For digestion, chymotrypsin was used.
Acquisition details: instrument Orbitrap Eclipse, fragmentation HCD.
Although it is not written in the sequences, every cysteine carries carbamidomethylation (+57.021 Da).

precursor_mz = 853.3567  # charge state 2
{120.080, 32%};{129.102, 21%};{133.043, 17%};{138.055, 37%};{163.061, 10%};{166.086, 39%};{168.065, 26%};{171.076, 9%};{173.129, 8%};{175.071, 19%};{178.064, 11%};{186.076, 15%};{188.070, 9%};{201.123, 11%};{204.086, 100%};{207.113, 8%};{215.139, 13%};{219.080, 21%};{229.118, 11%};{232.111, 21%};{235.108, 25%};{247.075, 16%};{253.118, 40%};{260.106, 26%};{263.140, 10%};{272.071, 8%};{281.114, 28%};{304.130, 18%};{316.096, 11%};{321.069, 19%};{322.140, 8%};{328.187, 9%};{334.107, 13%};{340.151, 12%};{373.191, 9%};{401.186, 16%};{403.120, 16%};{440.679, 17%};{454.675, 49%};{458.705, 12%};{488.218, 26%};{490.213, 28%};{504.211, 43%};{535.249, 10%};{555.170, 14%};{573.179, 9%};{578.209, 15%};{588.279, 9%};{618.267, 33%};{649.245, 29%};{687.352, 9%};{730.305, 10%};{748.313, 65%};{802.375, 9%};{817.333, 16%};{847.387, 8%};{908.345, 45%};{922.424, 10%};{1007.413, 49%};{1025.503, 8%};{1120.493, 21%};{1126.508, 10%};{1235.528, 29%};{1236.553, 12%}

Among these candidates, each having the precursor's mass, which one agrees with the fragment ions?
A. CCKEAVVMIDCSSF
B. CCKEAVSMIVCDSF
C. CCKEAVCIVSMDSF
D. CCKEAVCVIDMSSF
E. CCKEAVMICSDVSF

Answer: D

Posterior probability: 99%
What each peak is:
| m/z | ion |
|---|---|
| 120.080 | Imm-F |
| 133.043 | a1 |
| 166.086 | y1 |
| 175.071 | internal SS |
| 201.123 | internal ID-CO |
| 219.080 | internal MS |
| 229.118 | internal ID |
| 232.111 | internal VC-CO |
| 235.108 | y2-H2O |
| 247.075 | internal DM |
| 253.118 | y2 |
| 260.106 | internal VC |
| 316.096 | internal DMS-H2O |
| 321.069 | b2 |
| 322.140 | y3-H2O |
| 328.187 | internal VID |
| 334.107 | internal DMS |
| 340.151 | y3 |
| 373.191 | internal CVI |
| 454.675 | b7++ |
| 488.218 | internal CVID |
| 504.211 | b8++ |
| 578.209 | b4 |
| 618.267 | b10++ |
| 649.245 | b5 |
| 730.305 | b6-H2O |
| 748.313 | b6 |
| 908.345 | b7 |
| 1007.413 | b8 |
| 1120.493 | b9 |
| 1235.528 | b10 |